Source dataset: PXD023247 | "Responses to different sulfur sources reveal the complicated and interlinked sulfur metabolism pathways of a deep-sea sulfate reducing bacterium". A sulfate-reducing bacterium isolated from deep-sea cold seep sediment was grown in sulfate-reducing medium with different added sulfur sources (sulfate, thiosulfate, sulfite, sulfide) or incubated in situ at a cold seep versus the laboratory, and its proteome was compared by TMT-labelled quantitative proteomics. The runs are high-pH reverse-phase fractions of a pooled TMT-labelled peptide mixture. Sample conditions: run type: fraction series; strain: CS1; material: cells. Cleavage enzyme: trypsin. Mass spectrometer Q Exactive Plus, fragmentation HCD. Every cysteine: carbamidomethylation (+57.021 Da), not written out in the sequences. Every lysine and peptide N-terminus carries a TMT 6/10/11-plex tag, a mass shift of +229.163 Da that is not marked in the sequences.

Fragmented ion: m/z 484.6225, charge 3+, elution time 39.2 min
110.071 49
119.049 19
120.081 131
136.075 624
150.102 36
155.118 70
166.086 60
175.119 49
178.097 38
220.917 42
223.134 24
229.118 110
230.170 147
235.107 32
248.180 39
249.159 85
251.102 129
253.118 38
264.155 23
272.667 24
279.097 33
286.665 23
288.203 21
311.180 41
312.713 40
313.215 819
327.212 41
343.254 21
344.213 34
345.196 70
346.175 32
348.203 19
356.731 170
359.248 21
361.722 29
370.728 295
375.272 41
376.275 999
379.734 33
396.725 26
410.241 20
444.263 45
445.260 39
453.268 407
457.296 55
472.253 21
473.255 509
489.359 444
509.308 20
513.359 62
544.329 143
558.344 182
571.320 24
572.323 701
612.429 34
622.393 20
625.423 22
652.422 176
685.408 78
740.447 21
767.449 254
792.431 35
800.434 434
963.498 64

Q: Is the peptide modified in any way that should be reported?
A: No, nothing to report.

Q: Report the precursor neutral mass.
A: First m/z − 1.00728, then × 3: 1450.846 Da.

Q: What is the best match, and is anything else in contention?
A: DQVIDYIK
Confidence: 0.99

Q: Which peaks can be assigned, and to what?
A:
m/z 136.08: immonium Y
m/z 229.12: internal ID
m/z 230.17: cleaved tag
m/z 251.10: internal DY-CO
m/z 279.10: internal DY
m/z 345.20: b1
m/z 359.25: y1-NH3
m/z 376.28: y1
m/z 445.26: a2
m/z 473.26: b2
m/z 489.36: y2
m/z 544.33: a3
m/z 572.32: b3
m/z 652.42: y3
m/z 685.41: b4
m/z 767.45: y4
m/z 800.43: b5
m/z 963.50: b6